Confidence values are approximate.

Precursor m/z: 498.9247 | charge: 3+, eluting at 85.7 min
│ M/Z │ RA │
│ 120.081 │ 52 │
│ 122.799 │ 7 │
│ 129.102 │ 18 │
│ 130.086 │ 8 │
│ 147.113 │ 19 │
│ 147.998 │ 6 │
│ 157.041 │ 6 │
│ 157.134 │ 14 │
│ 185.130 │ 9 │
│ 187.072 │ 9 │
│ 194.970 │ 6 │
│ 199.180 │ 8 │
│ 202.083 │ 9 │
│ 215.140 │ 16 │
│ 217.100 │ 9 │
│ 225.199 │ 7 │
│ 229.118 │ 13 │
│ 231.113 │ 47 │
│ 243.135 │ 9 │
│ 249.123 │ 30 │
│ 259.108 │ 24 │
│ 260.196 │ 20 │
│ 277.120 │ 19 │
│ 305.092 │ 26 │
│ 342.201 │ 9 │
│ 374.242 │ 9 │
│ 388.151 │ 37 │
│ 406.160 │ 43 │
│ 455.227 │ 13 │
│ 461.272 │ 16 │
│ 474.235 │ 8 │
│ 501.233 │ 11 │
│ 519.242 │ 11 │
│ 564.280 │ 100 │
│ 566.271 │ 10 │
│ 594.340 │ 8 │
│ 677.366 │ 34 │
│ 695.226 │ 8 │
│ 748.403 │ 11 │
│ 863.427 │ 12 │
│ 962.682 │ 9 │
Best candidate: EFEIIDALCSNLK (secure)
Modified residues: none
Calculated mass: 1493.7436 Da
Bonds covered: 11 of 12
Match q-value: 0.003
Residues whose order the peaks leave open: E1-F2
Fragment annotation: imm(F) (120.081) | y1-H2O (129.102) | y1-NH3 (130.086) | y1 (147.113) | int(AL-CO) (157.134) | int(AL) (185.130) | int(DA) (187.072) | int(SN) (202.083) | int(EI-CO) (215.140) | int(LC) (217.100) | int(ID) (229.118) | int(EI) (243.135) | a2 (249.123) | b2-H2O (259.108) | y2 (260.196) | b2 (277.120) | int(CSN) (305.092) | int(IID) (342.201) | y3 (374.242) | b3-H2O (388.151) | b3 (406.160) | y4 (461.272) | b4-H2O (501.233) | b4 (519.242) | y5 (564.280) | y6 (677.366) | y7 (748.403) | y8 (863.427)

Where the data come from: The protein sample was treated with trypsin for digestion. Fragmentation = HCD.